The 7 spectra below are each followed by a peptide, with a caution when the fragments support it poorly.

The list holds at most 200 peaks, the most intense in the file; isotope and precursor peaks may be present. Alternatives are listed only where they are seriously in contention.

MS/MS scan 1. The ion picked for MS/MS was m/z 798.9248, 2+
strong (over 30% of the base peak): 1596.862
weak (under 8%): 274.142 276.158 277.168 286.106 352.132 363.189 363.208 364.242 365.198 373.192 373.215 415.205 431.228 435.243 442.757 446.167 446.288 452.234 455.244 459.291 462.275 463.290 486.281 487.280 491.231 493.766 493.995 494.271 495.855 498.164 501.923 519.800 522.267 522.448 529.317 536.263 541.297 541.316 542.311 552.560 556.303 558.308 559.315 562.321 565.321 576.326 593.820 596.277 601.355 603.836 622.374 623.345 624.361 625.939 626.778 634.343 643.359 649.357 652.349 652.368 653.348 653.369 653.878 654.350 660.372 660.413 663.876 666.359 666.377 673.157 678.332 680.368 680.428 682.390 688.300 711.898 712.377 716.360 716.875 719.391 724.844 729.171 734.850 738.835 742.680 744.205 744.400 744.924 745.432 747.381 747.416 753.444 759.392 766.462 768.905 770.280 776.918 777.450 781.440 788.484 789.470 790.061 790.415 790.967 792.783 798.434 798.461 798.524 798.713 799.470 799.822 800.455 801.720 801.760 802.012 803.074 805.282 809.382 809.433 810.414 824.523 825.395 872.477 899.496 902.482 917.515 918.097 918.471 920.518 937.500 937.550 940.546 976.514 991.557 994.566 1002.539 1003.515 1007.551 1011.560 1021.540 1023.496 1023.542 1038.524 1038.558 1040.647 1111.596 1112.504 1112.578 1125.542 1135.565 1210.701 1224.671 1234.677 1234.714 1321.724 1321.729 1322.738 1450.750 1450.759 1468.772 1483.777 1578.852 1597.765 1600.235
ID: LC[Carbamidomethyl]VLH[Carbamidomethyl]EKTPVSEK [medium, 75%] or something unlisted [very low, 25%]
Fragment annotation:
| m/z | ion |
|---|---|
| 1596.862 | p+ |
| 1111.596 | y9+ |
| 917.515 | y8+ |
| 1450.759 | b12+ |
| 363.189 | y3+ |
| 373.192 | b3+ |
| 559.315 | y5+ |
| 1483.777 | y12+ |
| 1234.677 | b10+ |
| 1224.671 | y10+ |
| 660.372 | y6+ |
| 1038.558 | b8+ |
| 680.368 | b5+ |
| 937.500 | b7+ |
| 556.303 | y9++ |
| 790.415 | p-NH3++ |
| 276.158 | y2+ |
| 652.368 | a5+ |
| 541.297 | y5-H2O+ |
| 603.836 | y10-H2O++ |
| 653.369 | a5+ M+1 |
| 1021.540 | b8-NH3+ |
| 716.875 | b12-H2O++ |
| 486.281 | b4+ |
| 899.496 | y8-H2O+ |
| 487.280 | b4+ M+1 |
| 1321.724 | b11+ |
| 652.349 | b11-H2O++ |

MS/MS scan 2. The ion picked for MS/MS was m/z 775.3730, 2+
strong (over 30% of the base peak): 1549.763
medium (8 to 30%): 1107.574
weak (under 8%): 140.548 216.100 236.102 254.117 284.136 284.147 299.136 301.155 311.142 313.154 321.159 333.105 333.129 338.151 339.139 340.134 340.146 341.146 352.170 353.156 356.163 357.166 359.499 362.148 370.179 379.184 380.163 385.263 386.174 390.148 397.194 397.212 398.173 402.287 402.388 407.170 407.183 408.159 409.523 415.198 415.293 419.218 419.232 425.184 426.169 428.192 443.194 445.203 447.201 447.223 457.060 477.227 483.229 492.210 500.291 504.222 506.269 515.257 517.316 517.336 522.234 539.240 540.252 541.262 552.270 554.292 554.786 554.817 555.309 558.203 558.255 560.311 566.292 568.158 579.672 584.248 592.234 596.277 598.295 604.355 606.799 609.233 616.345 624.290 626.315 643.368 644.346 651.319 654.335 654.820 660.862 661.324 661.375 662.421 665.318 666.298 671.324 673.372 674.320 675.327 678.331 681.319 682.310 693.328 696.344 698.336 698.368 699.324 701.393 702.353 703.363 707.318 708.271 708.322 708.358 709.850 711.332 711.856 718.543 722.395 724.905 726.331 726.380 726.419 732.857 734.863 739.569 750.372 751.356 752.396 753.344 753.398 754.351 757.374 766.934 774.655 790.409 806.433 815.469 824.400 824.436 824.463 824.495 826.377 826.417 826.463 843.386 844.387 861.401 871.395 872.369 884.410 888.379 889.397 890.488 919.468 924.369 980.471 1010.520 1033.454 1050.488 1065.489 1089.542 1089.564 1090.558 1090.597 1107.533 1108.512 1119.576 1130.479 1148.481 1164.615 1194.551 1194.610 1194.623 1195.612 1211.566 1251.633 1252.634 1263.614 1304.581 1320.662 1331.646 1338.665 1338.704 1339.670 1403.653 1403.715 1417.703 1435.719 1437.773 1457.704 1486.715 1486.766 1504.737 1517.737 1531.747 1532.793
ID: [Carbamidomethyl]-GPSGSPWYGSDRVK [fairly high, 85%] or something unlisted [very low, 15%]
Chemical formula: C68H100N20O22
Error: -0.4 ppm
Fragment annotation:
| m/z | ion |
|---|---|
| 1549.763 | p+ |
| 1107.574 | y9+ |
| 1435.719 | y13+ |
| 661.375 | y6+ |
| 824.436 | y7+ |
| 443.194 | b5+ |
| 425.184 | b5-H2O+ |
| 402.287 | y3+ |
| 726.331 | b7+ |
| 1338.665 | y12+ |
| 1403.653 | b13+ |
| 554.292 | y9++ |
| 889.397 | b8+ |
| 604.355 | y5+ |
| 1010.520 | y8+ |
| 698.336 | a7+ |
| 1194.610 | y10+ |
| 1251.633 | y11+ |
| 1339.670 | y12+ M+1 |
| 415.198 | a5+ |
| 1304.581 | b12+ |
| 626.315 | y11++ |
| 861.401 | a8+ |
| 338.151 | b4-H2O+ |
| 1195.612 | y10+ M+1 |
| 1090.558 | y9-NH3+ |
| 1089.564 | y9-H2O+ |
| 644.346 | y6-NH3+ |
| 871.395 | b8-H2O+ |
| 1417.703 | y13-H2O+ |
| 299.136 | b3+ |
| 356.163 | b4+ |
| 709.850 | y13-NH3++ |
| 517.316 | y4+ |
| 643.368 | y6-H2O+ |
| 1148.481 | b11+ |
| 540.252 | b6+ |
| 806.433 | y7-H2O+ |
| 661.324 | y12-NH3++ |
| 1033.454 | b10+ |
| 1130.479 | b11-H2O+ |
| 1320.662 | y12-H2O+ |
| 385.263 | y3-NH3+ |
| 693.328 | b13-H2O++ |
| 500.291 | y4-NH3+ |
| 522.234 | b6-H2O+ |

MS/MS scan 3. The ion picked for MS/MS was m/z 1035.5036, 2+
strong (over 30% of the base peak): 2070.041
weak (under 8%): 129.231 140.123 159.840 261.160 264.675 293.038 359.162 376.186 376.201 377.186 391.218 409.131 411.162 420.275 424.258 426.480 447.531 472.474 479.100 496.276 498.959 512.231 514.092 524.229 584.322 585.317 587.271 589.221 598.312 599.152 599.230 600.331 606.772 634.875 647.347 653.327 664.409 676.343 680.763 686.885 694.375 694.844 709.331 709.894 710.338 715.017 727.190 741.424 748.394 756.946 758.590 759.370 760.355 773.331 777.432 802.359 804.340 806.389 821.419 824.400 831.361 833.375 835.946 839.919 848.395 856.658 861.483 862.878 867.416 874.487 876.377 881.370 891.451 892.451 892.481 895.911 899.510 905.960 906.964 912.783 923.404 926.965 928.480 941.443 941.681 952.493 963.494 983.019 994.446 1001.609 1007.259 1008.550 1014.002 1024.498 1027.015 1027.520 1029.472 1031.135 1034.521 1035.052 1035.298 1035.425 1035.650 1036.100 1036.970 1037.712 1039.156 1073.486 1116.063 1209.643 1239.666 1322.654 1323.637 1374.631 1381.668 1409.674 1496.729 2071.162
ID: TADGDEGGKHQLITATVN[Deamidated]GGK [low, 55%] or something unlisted [low, 45%]
Fragment annotation:
| m/z | ion |
|---|---|
| 376.186 | y4+ |
| 748.394 | y8+ |
| 261.160 | y3+ |
| 1027.520 | p-NH3++ M+1 |
| 1027.015 | p-NH3++ |
| 377.186 | y4+ M+1 |
| 647.347 | y7+ |
| 1239.666 | y12+ |
| 589.221 | b6+ |
| 359.162 | y4-NH3+ |
| 861.483 | y9+ |
| 831.361 | b9+ |
| 1322.654 | b13+ |

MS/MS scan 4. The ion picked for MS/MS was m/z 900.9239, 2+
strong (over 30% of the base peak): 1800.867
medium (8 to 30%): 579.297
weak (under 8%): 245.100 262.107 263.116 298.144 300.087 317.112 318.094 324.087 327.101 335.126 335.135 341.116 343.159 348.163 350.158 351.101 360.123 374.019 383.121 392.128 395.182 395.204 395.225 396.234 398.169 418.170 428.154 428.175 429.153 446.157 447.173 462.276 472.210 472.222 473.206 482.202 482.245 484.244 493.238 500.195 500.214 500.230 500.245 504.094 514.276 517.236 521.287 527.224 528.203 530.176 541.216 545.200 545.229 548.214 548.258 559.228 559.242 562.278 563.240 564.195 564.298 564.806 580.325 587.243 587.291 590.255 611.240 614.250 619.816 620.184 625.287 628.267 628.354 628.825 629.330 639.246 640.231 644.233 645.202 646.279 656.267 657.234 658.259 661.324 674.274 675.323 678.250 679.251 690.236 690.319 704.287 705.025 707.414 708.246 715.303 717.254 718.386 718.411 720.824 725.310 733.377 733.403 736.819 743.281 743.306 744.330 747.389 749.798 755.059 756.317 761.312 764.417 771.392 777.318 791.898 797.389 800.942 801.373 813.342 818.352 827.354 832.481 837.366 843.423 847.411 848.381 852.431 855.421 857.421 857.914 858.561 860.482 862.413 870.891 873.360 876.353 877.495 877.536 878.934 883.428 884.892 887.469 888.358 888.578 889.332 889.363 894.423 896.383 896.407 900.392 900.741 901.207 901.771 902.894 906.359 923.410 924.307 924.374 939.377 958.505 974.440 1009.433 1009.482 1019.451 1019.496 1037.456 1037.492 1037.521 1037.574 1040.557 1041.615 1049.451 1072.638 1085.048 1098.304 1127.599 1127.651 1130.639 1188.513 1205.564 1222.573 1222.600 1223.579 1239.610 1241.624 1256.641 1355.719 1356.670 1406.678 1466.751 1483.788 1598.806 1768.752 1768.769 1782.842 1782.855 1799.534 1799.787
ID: SDDQVESYIK[Carbamidomethyl]PSYGR [fairly high, 90%]
Chemical formula: C77H117N21O29
Error: +0.4 ppm
Fragment annotation:
| m/z | ion |
|---|---|
| 1800.867 | p+ |
| 579.297 | y5+ |
| 1127.599 | y9+ |
| 764.417 | y6+ |
| 446.157 | b4+ |
| 924.374 | b8+ |
| 545.229 | b5+ |
| 1256.641 | y10+ |
| 1037.456 | b9+ |
| 1355.719 | y11+ |
| 1040.557 | y8+ |
| 877.495 | y7+ |
| 906.359 | b8-H2O+ |
| 674.274 | b6+ |
| 1598.806 | y13+ |
| 1483.788 | y12+ |
| 761.312 | b7+ |
| 527.224 | b5-H2O+ |
| 628.825 | y10++ |
| 1019.451 | b9-H2O+ |
| 528.203 | b5-NH3+ |
| 1222.573 | b10+ |
| 733.377 | y12-H2O++ |
| 517.236 | a5+ |
| 656.267 | b6-H2O+ |
| 646.279 | a6+ |
| 1466.751 | y12-NH3+ |
| 1223.579 | b10+ M+1 |
| 493.238 | int ESYI |
| 743.306 | b7-H2O+ |
| 564.298 | y9++ |
| 896.383 | a8+ |
| 472.210 | int DQVE |
| 462.276 | int YIK[Carbamidomethyl] |
| 428.154 | b4-H2O+ |
| 482.245 | y4+ |
| 860.482 | y7-NH3+ |
| 1406.678 | b12+ |
| 562.278 | y5-NH3+ |
| 395.204 | y3+ |
| 1239.610 | y10-NH3+ |
| 1205.564 | b10-NH3+ |
| 857.421 | y14++ |
| 619.816 | y10-H2O++ |
| 629.330 | y10++ M+1 |
| 348.163 | int PSY |
| 747.389 | y6-NH3+ |
| 300.087 | b3-H2O+ |
| 318.094 | b3+ |

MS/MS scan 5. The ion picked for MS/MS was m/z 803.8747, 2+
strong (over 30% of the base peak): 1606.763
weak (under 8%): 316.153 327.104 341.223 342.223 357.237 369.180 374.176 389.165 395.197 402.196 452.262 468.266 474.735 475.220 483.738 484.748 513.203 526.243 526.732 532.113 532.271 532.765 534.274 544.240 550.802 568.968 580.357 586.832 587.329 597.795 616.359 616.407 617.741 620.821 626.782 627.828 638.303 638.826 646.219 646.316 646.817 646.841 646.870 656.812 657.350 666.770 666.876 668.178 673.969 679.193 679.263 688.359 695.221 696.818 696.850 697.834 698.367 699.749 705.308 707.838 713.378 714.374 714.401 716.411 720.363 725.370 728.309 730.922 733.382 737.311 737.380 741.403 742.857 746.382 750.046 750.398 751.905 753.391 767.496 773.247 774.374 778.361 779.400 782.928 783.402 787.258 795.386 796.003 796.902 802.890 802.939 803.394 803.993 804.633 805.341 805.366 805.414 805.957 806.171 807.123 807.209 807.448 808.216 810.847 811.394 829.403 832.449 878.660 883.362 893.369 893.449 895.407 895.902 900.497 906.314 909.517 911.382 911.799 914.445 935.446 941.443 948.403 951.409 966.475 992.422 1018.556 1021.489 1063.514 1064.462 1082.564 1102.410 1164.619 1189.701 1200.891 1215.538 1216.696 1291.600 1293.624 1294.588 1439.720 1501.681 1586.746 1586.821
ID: DVTPMPHN[Deamidated]GC[Carbamidomethyl]RPPK [fairly high, 90%]
Chemical formula: C67H107N21O21S2
Error: -2.7 ppm
Fragment annotation:
| m/z | ion |
|---|---|
| 1606.763 | p+ |
| 714.374 | y6+ |
| 1063.514 | y9+ |
| 829.403 | y7+ |
| 532.271 | y9++ |
| 483.738 | y8++ |
| 341.223 | y3+ |
| 778.361 | b7+ |
| 696.818 | y12++ |
| 544.240 | b5+ |
| 646.316 | y11++ |
| 657.350 | y5+ |
| 475.220 | y8-NH3++ |
| 316.153 | b3+ |
| 893.369 | b8+ |
| 395.197 | b4-H2O+ |
| 646.817 | y11++ M+1 |
| 526.243 | b5-H2O+ |
| 966.475 | y8+ |
| 1291.600 | y11+ |

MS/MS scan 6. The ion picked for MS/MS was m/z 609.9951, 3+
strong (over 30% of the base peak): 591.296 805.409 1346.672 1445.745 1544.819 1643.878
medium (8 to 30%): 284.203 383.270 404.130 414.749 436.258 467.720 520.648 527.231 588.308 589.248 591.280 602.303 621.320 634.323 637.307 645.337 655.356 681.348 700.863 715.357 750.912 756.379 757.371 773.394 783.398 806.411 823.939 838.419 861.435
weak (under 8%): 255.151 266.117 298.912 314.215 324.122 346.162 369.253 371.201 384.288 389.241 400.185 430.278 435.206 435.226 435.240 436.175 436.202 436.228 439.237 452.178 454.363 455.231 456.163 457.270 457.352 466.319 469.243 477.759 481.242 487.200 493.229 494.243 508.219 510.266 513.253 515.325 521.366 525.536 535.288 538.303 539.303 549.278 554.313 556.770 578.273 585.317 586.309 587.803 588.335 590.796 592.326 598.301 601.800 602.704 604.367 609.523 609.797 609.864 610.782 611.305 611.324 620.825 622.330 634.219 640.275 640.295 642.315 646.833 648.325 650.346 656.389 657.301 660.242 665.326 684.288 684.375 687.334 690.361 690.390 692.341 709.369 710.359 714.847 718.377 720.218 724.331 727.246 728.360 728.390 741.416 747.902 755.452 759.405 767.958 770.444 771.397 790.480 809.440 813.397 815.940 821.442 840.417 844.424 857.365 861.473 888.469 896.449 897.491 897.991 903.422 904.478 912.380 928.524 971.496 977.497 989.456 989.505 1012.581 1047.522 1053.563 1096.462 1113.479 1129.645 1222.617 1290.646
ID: AIVVVGDK[Carbamidomethyl]QGNVGVGC[Carbamidomethyl]AK [very low, 35%] or something unlisted [medium, 65%]
Fragment annotation:
| m/z | ion |
|---|---|
| 1445.745 | y14+ |
| 1544.819 | y15+ |
| 1643.878 | y16+ |
| 1346.672 | y13+ |
| 591.296 | y6+ |
| 861.435 | y9+ |
| 383.270 | b4+ |
| 284.203 | b3+ |
| 645.337 | y12++ |
| 588.308 | y11++ M+1 |
| 587.803 | y11++ |
| 690.361 | y7+ |
| 435.206 | y4+ |
| 665.326 | y13-NH3++ |
| 714.847 | y14-NH3++ |
| 989.505 | y10+ |
| 844.424 | y9-NH3+ |

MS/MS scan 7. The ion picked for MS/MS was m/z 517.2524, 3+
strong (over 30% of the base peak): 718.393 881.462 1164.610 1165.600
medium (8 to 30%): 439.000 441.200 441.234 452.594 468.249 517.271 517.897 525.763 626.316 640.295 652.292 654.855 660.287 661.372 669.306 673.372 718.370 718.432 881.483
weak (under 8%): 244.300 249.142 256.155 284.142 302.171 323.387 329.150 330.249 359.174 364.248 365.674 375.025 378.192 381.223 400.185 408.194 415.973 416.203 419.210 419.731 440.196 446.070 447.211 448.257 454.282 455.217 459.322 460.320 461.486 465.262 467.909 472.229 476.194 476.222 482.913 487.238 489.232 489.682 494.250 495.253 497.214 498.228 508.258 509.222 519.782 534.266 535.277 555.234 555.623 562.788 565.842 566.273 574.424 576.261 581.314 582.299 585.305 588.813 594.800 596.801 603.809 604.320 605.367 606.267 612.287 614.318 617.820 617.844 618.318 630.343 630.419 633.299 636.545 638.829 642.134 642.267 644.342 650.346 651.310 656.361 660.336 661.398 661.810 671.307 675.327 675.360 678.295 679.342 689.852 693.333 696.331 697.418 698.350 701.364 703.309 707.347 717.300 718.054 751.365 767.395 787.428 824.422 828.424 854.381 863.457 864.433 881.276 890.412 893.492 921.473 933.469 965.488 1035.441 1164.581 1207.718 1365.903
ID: GPSGSPWYGSD[Carbamidomethyl]RVK [low, 55%] or GPSGSPWYGSDRVK[Carbamidomethyl] [very low, 15%] or something unlisted [very low, 30%]
Fragment annotation (top candidate):
| m/z | ion |
|---|---|
| 718.393 | y6+ |
| 881.462 | y7+ |
| 661.372 | y5+ |
| 669.306 | b7+ |
| 525.763 | y8-NH3++ |
| 441.234 | y7++ |
| 626.316 | y10++ |
| 329.150 | int PSGS |
| 612.287 | int PSGSPW |
| 1164.581 | y9+ |
| 447.211 | int PWY |
| 698.350 | y12++ |
| 863.457 | y7-H2O+ |
| 701.364 | y6-NH3+ |
| 693.333 | b13-H2O++ |
| 644.342 | y5-NH3+ |
| 864.433 | y7-NH3+ |

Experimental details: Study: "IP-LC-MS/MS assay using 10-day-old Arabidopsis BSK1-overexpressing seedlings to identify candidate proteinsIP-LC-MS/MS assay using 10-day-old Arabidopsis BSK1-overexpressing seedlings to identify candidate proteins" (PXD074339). Derived from Arabidopsis thaliana. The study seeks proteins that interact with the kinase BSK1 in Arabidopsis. Sample details: material: seedlings; time: 10 days; extract: anti-GFP immunoprecipitation. Proteins were digested with trypsin. MS/MS on timsTOF Pro, fragmentation by CID.